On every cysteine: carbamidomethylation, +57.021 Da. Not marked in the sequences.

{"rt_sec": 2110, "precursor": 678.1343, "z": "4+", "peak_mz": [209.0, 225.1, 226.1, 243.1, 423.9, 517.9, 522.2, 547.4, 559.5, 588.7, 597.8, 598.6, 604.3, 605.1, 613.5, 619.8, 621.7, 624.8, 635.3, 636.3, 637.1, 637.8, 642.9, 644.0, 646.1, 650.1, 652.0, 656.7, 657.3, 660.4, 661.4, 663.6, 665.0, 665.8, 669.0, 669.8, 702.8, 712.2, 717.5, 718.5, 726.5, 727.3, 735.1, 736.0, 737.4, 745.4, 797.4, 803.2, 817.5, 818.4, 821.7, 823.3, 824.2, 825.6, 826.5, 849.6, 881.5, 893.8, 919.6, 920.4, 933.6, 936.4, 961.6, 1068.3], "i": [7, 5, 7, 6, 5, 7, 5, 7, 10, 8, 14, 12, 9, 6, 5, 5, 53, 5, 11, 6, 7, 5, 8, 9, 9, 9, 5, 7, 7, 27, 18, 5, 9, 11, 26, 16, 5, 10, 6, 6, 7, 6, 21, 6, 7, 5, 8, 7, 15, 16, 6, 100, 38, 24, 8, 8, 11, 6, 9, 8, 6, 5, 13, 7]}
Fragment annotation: 604.3 = y6+; 717.5 = y7+ +L; 818.4 = y8+ +T; 919.6 = y9+ +T; 621.7 = y12++ +HGK; 797.4 = y15++ +HVD; 825.6 = y16++ +G; 712.2 = y21+++; 243.1 = b2+ +NK; 559.5 = b11++; 735.1 = b14++ +HVD; 597.8 = b17+++ +HGK; 665.0 = b19+++ +TT; 225.1 = b2-H2O+; 226.1 = b2-NH3+
Candidates:
#1 NKPHVNVGTIGHVDHGKTTLTAALTK [99%]
PTMs: none
Elemental formula: C118H197N37O36
Theoretical neutral mass: 2708.4722 Da
Intensity explained: 28%
Bond coverage: 9 of 25
Residues whose order the peaks leave open: N1-K2, P3-V5, N6-I10, H12-D14, H15-K17, T21-K26

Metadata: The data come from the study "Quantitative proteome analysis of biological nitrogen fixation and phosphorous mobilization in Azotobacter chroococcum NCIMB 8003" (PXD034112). Sample conditions: organism: Azotobacter chroococcum; strain: NCIMB 8003; material: cells. Proteins were subjected to digestion with trypsin. Recorded with CID fragmentation (instrument: Orbitrap Fusion). Expect fragment mass errors of up to 0.5 m/z.